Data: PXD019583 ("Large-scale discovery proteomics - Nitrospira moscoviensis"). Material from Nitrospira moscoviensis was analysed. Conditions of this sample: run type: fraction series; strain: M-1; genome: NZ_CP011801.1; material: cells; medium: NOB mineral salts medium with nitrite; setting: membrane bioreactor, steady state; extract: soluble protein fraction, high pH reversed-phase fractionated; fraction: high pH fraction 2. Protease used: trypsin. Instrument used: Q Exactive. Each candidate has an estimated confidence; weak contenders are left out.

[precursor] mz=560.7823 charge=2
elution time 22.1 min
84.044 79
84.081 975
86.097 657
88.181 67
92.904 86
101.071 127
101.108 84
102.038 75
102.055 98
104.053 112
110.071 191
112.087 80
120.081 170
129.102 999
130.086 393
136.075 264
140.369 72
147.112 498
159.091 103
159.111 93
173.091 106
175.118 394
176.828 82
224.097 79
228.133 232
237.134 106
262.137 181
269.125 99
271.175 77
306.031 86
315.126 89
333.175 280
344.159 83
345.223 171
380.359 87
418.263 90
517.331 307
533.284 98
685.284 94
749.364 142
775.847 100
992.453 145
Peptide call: KGWTDDGTIK (99%)
Modified residues: none
Molecular formula: C49H77N13O17
Share of listed intensity explained: 51%
Bond coverage: 5 of 9
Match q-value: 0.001
Ion assignments: y1-H2O (129.10), K-NH3 immonium (84.08), L/I immonium (86.10), y1 (147.11), y1-NH3 (130.09), y9 (992.45), y7 (749.36), W immonium (159.09), y5 (533.28), b6-H2O (685.28), y4 (418.26), a1 (101.11)